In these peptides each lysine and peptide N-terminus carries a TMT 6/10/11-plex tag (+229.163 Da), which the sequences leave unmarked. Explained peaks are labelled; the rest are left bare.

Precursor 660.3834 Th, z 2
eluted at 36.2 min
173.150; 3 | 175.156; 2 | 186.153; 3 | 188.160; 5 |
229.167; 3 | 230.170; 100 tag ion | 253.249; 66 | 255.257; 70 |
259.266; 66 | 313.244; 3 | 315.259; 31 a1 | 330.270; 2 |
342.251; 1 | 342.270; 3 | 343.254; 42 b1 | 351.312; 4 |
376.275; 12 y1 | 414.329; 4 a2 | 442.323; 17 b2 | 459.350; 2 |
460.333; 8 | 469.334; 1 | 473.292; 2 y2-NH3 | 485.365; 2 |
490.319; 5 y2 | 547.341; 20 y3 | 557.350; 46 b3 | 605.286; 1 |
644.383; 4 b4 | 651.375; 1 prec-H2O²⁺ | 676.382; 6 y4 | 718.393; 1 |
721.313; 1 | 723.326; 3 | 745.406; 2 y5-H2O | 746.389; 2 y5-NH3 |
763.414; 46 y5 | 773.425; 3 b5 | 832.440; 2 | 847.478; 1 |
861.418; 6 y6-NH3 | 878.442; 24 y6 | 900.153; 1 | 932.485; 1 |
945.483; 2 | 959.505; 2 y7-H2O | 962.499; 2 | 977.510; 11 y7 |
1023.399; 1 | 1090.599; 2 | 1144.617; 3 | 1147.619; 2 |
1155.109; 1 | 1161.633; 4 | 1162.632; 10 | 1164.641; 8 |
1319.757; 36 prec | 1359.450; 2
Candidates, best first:
#1 IVN(deam)SEGNK (very high, 99%)
Mods: deamidation on N3
Calculated mass: 1318.7498 Da
Mass error: +1.8 ppm
Intensity explained: 59%
Bonds covered: 7 of 7
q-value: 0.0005
Observed mass: 1318.752 Da
Order not shown by the fragments: none

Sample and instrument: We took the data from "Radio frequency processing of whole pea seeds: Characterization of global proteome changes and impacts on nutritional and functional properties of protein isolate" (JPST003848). Sample organism: Lathyrus oleraceus subsp. oleraceus. Recorded for this sample: material: seed protein isolate. Enzyme: trypsin. The mass spectrometer used for acquisition was Q Exactive.